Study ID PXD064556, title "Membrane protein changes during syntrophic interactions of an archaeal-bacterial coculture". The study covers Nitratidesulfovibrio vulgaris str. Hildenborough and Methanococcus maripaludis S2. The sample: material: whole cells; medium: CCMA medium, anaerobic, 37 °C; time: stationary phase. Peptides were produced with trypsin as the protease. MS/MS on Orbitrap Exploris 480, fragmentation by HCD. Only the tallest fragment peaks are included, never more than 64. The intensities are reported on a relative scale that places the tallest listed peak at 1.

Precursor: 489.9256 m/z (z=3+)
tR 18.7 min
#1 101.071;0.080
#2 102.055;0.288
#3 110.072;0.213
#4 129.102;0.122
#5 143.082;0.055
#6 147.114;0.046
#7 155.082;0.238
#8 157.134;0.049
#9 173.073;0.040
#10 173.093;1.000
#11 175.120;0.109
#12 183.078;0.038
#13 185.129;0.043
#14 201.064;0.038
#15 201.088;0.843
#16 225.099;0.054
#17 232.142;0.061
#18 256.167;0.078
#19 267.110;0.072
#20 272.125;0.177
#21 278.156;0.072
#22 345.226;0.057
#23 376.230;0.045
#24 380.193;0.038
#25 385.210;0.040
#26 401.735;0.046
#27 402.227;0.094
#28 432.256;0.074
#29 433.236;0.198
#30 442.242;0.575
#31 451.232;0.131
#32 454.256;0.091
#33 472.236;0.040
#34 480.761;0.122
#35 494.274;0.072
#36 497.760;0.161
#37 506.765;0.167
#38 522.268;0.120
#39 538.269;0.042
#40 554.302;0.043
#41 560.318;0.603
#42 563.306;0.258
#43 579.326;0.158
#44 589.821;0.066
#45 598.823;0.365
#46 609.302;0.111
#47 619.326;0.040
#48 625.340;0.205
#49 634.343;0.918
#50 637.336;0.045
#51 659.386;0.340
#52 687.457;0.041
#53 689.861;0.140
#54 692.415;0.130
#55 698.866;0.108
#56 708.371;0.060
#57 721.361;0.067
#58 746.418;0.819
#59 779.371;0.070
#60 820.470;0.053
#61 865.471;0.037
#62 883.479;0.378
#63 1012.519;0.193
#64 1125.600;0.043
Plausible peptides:
1. AEAALEHSVAGSIGR, 99%
PTMs: none | Theoretical neutral mass: 1466.7478 Da | Share of listed intensity explained: 81% | Protein's organism: Nitratidesulfovibrio vulgaris | Neutral mass: 1466.755 Da
Annotation:
imm E 102.055
imm H 110.072
int(AA) 143.082
int(AL-CO) 157.134
a2 173.093
y1 175.120
b2-H2O 183.078
int(AL) 185.129
b2 201.088
int(HS) 225.099
y2 232.142
int(AAL) 256.167
int(EH) 267.110
b3 272.125
y3 345.226
int(LEH) 380.193
int(EAAL) 385.210
y4 432.256
y9-H2O²⁺ 433.236
y9²⁺ 442.242
int(ALEH) 451.232
y10-H2O²⁺ 497.760
y10²⁺ 506.765
y11-H2O²⁺ 554.302
y6 560.318
y11²⁺ 563.306
y12-H2O²⁺ 589.821
y12²⁺ 598.823
y13-H2O²⁺ 625.340
y13²⁺ 634.343
y7 659.386
y14-H2O²⁺ 689.861
y14²⁺ 698.866
y8 746.418
y9-H2O 865.471
y9 883.479
y10 1012.519
y11 1125.600